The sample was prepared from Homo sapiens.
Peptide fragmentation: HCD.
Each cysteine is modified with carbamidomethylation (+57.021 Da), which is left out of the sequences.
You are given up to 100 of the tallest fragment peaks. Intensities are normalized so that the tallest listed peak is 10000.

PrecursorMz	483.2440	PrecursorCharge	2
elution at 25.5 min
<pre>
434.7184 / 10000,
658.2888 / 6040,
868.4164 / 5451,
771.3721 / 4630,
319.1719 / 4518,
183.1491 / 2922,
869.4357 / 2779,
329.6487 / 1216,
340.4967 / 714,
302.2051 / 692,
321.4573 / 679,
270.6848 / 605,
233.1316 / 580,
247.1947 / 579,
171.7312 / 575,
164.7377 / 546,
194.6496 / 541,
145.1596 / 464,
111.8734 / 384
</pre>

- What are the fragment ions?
  y3 +GSR 319.1719
y6 +SHD 658.2888
y6^2+ 329.6487
y7 +I 771.3721
y8^2+ +P 434.7184

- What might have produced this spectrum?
  - PPISHDGSR [near certain, 99%]